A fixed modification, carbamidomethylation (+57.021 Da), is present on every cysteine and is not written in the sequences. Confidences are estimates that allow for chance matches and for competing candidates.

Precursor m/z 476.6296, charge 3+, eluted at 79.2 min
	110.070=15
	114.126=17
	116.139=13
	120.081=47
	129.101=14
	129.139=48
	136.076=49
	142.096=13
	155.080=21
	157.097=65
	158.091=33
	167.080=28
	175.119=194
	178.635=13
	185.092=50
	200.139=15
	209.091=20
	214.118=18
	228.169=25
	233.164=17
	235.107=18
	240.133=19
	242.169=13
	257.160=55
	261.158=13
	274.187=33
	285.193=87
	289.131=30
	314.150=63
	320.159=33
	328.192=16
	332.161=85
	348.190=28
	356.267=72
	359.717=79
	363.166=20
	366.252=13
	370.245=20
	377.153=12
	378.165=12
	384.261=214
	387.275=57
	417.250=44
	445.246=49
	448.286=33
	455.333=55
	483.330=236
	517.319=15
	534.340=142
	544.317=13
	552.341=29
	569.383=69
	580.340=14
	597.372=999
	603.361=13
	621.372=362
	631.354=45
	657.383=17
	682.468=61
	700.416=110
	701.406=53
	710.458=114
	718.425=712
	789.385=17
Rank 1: K[Dimethyl]QVVNIPSFIVR
Reliability: moderate
Explained peaks: 597.372: b5, 718.425: y6, 621.372: y5, 483.330: b4, 384.261: b3, 175.119: y1, 534.340: y4, 710.458: b6, 700.416: y6-H2O, 285.193: b2, 332.161: internal PSF, 359.717: y6++, 356.267: a3, 157.097: internal PS-CO, 314.150: internal PSF-H2O, 387.275: y3, 257.160: y2-NH3, 455.333: a4, 701.406: y6-NH3, 185.092: internal PS, 445.246: internal IPSF, 129.139: a1, 120.081: immonium F, 158.091: y1-NH3, 274.187: y2, 167.080: internal PS-H2O, 348.190: internal SFI, 370.245: y3-NH3, 235.107: internal SF, 214.118: internal VN, 233.164: b4-H2O++, 517.319: y4-NH3, 580.340: b5-NH3, 261.158: internal FI, 603.361: y5-H2O, 544.317: internal PSFIV, 242.169: b4++, 366.252: b3-H2O

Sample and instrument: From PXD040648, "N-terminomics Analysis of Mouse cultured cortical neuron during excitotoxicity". The analysed material came from Mus musculus. Sample details: strain: C57BL/6; material: primary cortical neurons (embryonic, 7 days in vitro); medium: neurobasal medium with B27; extract: N-terminal peptide enrichment (TAILS); fraction: fraction 2. Protease for the digest: trypsin. Acquisition: HCD on LTQ Orbitrap.